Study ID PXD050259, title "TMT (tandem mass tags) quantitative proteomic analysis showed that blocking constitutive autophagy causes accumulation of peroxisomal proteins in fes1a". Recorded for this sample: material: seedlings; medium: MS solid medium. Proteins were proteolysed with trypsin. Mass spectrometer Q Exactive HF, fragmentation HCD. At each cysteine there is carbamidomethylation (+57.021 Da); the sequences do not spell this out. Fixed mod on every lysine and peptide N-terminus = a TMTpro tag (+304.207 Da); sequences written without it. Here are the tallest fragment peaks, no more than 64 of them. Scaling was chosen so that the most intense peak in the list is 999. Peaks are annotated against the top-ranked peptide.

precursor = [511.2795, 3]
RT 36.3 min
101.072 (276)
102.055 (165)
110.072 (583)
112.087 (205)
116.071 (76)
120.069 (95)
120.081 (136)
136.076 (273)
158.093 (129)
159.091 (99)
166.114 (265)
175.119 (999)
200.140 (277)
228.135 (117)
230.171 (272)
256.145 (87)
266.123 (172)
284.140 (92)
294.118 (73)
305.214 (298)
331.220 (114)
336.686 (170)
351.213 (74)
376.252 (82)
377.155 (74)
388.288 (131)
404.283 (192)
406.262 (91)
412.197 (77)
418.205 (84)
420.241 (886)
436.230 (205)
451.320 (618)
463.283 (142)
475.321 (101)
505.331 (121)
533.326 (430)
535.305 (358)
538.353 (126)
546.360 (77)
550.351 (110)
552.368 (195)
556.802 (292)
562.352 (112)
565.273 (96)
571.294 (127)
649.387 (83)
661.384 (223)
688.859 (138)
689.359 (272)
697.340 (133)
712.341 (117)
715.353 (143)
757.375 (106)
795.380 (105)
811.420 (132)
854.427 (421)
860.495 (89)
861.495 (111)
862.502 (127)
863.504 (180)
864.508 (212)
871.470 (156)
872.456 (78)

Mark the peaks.
175.119 = y1, 331.220 = y2, 166.114 = y2 2+, 436.230 = y6 2+, 556.802 = y8 2+, 420.241 = b1, 533.326 = b2, 661.384 = b3, 158.093 = y1-NH3, 571.294 = y4-NH3, 757.375 = y5-NH3, 854.427 = y6-NH3, 505.331 = a2, 412.197 = int(QPW), 697.340 = int(PWQER), 101.072 = imm. Q, 102.055 = imm. E, 112.087 = imm. R-NH3, 159.091 = imm. W, 305.214 = intact tag

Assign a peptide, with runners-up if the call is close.
DIQPWQERR (0.95)

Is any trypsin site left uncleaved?
1; cleavage was missed after R8.

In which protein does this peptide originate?
Photosystem II CP43 reaction center protein (psbC, P56778), residues 383 to 391.

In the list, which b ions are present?
b1, b2 and b3.

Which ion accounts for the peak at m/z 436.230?
The identity of the m/z 436.230 peak is y6 2+: the last 6 residues (PWQERR), charge 2+.